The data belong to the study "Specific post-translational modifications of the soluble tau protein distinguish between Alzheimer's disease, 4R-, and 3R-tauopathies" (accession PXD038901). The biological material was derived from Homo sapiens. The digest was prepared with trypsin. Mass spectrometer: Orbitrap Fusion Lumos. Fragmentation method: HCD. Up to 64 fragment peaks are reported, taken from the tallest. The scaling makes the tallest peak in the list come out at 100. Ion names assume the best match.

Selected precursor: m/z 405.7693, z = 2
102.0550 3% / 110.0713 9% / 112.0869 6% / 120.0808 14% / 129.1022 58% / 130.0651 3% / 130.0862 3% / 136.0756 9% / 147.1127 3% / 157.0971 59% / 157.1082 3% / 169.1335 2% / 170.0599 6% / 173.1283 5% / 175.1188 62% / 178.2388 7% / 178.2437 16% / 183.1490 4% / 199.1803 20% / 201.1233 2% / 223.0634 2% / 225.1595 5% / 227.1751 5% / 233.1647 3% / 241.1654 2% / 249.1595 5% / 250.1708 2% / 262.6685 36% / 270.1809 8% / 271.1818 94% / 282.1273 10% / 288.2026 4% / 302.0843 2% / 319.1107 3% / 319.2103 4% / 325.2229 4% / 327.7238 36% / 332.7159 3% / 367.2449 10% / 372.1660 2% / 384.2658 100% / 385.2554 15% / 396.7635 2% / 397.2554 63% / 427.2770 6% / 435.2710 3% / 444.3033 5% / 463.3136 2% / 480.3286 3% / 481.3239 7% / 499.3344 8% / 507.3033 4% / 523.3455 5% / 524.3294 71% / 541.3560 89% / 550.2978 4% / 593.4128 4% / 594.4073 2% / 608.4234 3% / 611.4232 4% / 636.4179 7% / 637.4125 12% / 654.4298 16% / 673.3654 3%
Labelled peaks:
175.1188 → y1
385.2554 → y3
541.3560 → y4
271.1818 → y4²⁺
327.7238 → y5²⁺
157.0971 → b2
270.1809 → b3
636.4179 → b6
157.1082 → y1-H2O
367.2449 → y3-H2O
523.3455 → y4-H2O
524.3294 → y4-NH3
262.6685 → y4-NH3²⁺
637.4125 → y5-NH3
319.2103 → y5-NH3²⁺
129.1022 → a2
608.4234 → a6
396.7635 → prec-H2O²⁺
397.2554 → prec-NH3²⁺
480.3286 → int. IRIP
112.0869 → imm. R-NH3
Sequence: GVIRIPR
Confidence in the match: 45%
Alternative assignments: n/a
Measured neutral mass: 809.524 Da